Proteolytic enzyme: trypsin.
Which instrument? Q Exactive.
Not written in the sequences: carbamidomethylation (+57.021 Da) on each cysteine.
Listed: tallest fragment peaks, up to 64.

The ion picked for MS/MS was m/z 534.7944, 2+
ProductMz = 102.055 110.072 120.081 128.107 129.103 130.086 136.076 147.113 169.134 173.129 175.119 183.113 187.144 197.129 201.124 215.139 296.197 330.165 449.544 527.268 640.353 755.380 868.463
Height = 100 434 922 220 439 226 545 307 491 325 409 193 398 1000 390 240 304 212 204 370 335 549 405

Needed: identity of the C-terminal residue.
That is arginine (R).

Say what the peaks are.
175.119: y(1) | 527.268: y(4) | 640.353: y(5) | 755.380: y(6) | 868.463: y(7) | 201.124: b(2) | 183.113: b(2)-H2O | 296.197: b(3)-H2O | 173.129: a(2) | 187.144: internal TL-CO | 197.129: internal TL-H2O | 215.139: internal TL | 330.165: internal TLD | 110.072: immonium H

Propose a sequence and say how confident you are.
VTLDLSQHR
Match confidence: confident
Competing matches: -

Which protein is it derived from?
Sulfhydryl oxidase (QSOX1, A0A9L0S1K0), residues 211 to 219.

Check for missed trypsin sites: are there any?
None were missed.